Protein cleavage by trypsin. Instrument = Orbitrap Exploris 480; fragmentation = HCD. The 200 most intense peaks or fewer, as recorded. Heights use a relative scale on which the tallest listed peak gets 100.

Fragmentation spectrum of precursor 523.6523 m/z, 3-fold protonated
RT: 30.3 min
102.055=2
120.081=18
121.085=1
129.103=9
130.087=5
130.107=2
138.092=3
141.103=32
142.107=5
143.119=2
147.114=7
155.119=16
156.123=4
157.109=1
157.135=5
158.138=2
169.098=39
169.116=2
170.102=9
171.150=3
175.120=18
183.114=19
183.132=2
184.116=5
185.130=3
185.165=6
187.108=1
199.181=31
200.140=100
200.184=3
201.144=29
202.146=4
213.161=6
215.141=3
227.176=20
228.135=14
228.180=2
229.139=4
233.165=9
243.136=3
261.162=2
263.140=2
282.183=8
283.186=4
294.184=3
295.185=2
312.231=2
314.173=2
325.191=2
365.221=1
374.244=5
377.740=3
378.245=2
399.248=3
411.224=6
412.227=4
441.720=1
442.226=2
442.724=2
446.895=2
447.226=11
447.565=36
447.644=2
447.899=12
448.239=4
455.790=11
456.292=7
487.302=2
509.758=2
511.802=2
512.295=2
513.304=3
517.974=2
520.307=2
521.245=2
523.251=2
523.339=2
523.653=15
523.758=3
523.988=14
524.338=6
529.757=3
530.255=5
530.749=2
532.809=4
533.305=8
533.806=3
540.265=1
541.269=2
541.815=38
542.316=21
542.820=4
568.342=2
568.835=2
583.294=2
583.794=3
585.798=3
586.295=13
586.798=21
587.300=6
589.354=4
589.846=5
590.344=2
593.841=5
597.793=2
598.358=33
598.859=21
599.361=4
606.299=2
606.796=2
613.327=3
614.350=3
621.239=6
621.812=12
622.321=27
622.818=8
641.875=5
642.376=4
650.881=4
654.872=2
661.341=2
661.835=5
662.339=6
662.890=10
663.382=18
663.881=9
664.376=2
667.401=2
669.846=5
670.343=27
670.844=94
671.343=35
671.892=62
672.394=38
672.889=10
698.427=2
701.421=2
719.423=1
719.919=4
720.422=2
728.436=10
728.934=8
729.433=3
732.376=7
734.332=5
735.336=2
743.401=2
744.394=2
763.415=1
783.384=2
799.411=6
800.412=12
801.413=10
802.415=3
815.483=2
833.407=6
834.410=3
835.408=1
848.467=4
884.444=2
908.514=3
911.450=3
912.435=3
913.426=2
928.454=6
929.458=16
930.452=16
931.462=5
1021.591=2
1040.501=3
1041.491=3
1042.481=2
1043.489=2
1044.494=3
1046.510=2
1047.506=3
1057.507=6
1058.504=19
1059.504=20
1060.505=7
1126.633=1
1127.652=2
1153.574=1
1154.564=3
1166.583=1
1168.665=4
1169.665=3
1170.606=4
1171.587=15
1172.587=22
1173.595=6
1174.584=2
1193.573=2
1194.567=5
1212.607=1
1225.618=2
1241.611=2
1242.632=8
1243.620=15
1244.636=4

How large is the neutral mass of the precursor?
Neutral mass = 3 × (m/z − 1.00728) = 1567.935 Da.

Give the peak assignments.
120.081  immonium F
121.085  immonium F isotope
157.109  y1-H2O
175.120  y1
199.181  a2
200.184  a2 isotope
227.176  b2
228.180  b2 isotope
374.244  b3
399.248  y7 2+
455.790  y8 2+
456.292  y8 2+ isotope
513.304  y9 2+
517.974  parent-NH3 3+
523.653  parent 3+
523.988  parent 3+ isotope
532.809  y10-H2O 2+
533.305  y10-NH3 2+
533.806  y10-NH3 2+ isotope
541.815  y10 2+
542.316  y10 2+ isotope
542.820  y10 2+ 2nd isotope
589.354  y11-H2O 2+
589.846  y11-NH3 2+
590.344  y11-NH3 2+ isotope
598.358  y11 2+
598.859  y11 2+ isotope
599.361  y11 2+ 2nd isotope
662.890  y12-H2O 2+
663.382  y12-NH3 2+
663.881  y12-NH3 2+ isotope
671.892  y12 2+
672.394  y12 2+ isotope
719.423  y13-H2O 2+
719.919  y13-NH3 2+
720.422  y13-NH3 2+ isotope
728.436  y13 2+
728.934  y13 2+ isotope
729.433  y13 2+ 2nd isotope

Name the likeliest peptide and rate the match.
LLFIGDIVGRPGRR (99%)
Probable co-eluting peptide: NLPALEEGERYFK [z=3] - y1 147.114, b2 228.135, y2 294.184, b3 325.191, y6 799.411, y7 928.454, y8 1057.507